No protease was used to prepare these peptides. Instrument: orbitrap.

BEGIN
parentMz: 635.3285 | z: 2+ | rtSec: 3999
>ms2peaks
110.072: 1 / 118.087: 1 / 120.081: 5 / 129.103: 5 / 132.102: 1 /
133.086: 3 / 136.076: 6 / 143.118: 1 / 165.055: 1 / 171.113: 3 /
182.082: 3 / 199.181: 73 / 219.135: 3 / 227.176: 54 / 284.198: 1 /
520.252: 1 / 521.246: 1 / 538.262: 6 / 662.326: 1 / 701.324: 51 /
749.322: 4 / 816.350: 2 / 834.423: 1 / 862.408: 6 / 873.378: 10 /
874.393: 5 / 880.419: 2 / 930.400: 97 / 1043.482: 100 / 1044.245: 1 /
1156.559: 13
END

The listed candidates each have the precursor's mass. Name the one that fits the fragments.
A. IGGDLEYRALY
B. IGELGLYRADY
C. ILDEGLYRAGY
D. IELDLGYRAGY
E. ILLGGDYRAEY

E
b and y ions matched in the spectrum: 3 for A, 3 for B, 4 for C, 2 for D and 9 for E.

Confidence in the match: very high, 99%
Fragment matches: imm Y at 136.08, int. LG-CO at 143.12, int. LG at 171.11, y1 at 182.08, a2 at 199.18, b2 at 227.18, int. LLG at 284.20, y4-H2O at 520.25, y4 at 538.26, y5 at 701.32, y6 at 816.35, y7 at 873.38, y8 at 930.40, y9 at 1043.48, y10 at 1156.56